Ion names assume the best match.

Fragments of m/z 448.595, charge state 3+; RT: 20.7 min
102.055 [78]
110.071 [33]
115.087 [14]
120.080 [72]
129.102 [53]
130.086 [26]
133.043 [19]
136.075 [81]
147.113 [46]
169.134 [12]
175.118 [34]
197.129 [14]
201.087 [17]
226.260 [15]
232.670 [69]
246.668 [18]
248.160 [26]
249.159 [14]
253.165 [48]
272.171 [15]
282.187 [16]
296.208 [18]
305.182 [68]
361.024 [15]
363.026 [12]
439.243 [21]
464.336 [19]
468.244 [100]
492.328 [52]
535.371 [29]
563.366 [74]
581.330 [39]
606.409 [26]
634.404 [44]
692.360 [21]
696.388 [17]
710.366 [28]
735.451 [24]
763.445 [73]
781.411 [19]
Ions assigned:
468.244 y4
136.075 Imm-Y
102.055 Imm-E
563.366 b5
763.445 b7
305.182 y3
129.102 y1-H2O
492.328 b4
147.113 y1
634.404 b6
581.330 y5
535.371 a5
710.366 y6
130.086 y1-NH3
606.409 a6
248.160 y2
735.451 a7
692.360 y6-H2O
464.336 a4
781.411 y7
296.208 b2
246.668 b4(2+)
201.087 internal AE
282.187 b5(2+)
197.129 internal PV
169.134 internal PV-CO
Proposed peptides:
1. [+26.0157]-LRPVAAEIYGTK (85%)
Monoisotopic mass: 1342.7609 Da; Share of listed intensity explained: 72%; Bonds covered: 9 of 11; Order taken from the database: L1-R2, P3-V4

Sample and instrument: For digestion, trypsin was used. Instrument of acquisition: Orbitrap Exploris 480.